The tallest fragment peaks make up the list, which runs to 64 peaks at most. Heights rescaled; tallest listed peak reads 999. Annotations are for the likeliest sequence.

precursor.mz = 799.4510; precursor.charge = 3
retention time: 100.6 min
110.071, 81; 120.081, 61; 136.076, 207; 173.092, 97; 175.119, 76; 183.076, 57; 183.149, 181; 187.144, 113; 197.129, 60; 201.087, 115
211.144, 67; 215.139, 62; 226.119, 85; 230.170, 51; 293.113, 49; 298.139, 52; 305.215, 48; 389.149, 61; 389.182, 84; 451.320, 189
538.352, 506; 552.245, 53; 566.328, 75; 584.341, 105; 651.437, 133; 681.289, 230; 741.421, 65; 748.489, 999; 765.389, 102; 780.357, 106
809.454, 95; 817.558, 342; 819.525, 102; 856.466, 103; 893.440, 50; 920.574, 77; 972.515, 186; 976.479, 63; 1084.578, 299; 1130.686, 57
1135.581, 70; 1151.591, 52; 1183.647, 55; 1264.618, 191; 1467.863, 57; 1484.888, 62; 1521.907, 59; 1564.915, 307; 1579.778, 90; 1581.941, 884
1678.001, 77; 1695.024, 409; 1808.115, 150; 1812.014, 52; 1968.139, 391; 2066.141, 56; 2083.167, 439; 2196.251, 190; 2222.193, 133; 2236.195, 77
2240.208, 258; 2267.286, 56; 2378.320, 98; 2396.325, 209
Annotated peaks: y1 (451.320) | y2 (538.352) | y3 (651.437) | y4 (748.489) | y5 (819.525) | y6 (920.574) | b2 (215.139) | b6 (584.341) | b8 (809.454) | b9 (972.515) | b10 (1135.581) | b11 (1264.618) | b2-18 (197.129) | b6-18 (566.328) | a2 (187.144) | internal-PQY (389.182) | internal-PQYY (552.245) | internal-PQYYE (681.289) | internal-PQYYEV (780.357) | immonium Y (136.076) | tag ion (305.215)
Likeliest peptide: TLGAQLPQYYEVLTAPISK(+304.21)
Chance of being right: 0.99
Chemical formula: C105[13C]7H179N23[15N]2O32 | Intensity explained: 37% | Observed mass: 2395.331 Da | Residues whose order the peaks leave open: T1-L2, G3-L6, P7-Q8, V12-L13

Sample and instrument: The sample derives from Rattus norvegicus. Recorded for this sample: material: hippocampus; time: young adult (8 weeks old at start); tmt mix: ethanol gavage and water gavage rats; fraction: 6. Proteins were subjected to digestion with trypsin. Spectra were acquired on Q Exactive HF.